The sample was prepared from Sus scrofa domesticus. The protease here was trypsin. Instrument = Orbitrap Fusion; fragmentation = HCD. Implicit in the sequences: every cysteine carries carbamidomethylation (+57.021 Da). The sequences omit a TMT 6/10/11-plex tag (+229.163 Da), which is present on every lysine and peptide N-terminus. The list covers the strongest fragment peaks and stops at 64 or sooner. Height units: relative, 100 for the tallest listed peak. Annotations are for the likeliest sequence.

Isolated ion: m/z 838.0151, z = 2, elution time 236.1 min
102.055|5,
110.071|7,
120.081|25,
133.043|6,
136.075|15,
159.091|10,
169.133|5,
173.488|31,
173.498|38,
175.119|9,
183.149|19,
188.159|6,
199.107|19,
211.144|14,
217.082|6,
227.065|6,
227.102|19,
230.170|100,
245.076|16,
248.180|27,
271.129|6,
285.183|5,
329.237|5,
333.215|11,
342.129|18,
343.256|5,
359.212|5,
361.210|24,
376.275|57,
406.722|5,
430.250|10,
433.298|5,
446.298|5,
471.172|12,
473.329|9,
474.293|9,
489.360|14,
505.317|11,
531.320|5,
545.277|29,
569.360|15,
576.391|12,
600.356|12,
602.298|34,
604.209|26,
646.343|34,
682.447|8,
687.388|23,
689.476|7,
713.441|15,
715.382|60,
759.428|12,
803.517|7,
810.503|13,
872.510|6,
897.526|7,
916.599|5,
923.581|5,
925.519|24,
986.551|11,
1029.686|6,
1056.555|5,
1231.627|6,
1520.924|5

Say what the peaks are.
y(1)+ 376.275 | y(2)+ 489.360 | y(3)+ 576.391 | y(4)+ 689.476 | y(5)+ 803.517 | y(6)+ 916.599 | y(7)+ 1029.686 | b(1)+ 361.210 | b(2)+ 474.293 | b(3)+ 531.320 | b(4)+ 646.343 | b(5)+ 759.428 | b(6)+ 872.510 | b(7)+ 986.551 | a(1)+ 333.215 | a(2)+ 446.298 | intact tag 230.170

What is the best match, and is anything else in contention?
MIGDIINLSLK
Confidence: 99%
Not ruled out: none in contention

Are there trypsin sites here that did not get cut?
No missed sites.

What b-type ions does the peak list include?
b1, b2, b3, b4, b5, b6 and b7.